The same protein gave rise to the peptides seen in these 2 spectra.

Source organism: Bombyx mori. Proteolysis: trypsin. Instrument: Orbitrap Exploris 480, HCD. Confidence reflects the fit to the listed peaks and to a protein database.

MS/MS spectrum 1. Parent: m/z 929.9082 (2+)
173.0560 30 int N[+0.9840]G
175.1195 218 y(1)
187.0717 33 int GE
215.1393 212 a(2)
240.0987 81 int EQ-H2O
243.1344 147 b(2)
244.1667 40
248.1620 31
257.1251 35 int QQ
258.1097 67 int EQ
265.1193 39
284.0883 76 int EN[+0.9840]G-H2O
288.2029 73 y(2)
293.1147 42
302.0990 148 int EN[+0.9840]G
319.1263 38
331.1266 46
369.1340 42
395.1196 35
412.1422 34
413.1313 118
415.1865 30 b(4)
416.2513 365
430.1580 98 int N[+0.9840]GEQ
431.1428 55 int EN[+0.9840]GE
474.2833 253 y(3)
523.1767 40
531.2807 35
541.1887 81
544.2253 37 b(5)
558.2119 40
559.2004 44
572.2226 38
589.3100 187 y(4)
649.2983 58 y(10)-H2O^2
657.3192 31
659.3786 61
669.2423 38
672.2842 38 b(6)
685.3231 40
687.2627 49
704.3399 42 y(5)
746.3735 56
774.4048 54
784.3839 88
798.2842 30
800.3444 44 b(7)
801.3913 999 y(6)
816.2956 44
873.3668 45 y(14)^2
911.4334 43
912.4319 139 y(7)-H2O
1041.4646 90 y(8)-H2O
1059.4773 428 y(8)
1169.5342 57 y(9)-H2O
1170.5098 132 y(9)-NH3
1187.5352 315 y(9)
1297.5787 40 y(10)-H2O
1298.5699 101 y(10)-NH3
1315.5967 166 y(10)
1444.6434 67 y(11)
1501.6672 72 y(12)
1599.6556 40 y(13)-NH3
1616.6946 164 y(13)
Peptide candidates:
1. IEN[+0.9840]GEQQEEPDDWLR, probability 99%

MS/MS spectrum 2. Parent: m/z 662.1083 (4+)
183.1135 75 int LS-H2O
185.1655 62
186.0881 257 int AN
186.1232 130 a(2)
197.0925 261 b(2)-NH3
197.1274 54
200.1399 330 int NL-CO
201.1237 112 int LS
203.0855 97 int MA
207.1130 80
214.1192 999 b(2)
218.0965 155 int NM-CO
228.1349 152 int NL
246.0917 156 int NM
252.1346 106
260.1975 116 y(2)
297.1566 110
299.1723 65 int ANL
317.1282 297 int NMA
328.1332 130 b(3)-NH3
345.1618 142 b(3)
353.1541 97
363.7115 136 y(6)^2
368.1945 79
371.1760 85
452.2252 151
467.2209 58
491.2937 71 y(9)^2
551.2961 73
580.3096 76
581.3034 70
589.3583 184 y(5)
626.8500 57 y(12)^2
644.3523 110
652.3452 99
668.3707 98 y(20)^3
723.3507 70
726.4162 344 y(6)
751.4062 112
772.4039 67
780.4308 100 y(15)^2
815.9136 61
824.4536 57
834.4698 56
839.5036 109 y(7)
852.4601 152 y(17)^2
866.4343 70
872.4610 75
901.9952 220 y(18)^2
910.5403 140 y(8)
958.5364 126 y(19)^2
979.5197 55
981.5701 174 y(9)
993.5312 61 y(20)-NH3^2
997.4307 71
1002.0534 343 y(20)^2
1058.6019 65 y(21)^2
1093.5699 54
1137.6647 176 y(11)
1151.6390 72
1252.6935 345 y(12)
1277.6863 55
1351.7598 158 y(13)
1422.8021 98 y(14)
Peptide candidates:
1. VNMANLSIVGSHAVN[+0.9840]GVAAIHSEILK, probability 99%

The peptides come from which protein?
Alpha-1,4 glucan phosphorylase (100144545, B2CMB5).

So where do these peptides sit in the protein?
IENGEQQEEPDDWLR (170-184), VNMANLSIVGSHAVNGVAAIHSEILK (439-464).

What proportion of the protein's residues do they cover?
5%, that is 41 of 841 residues.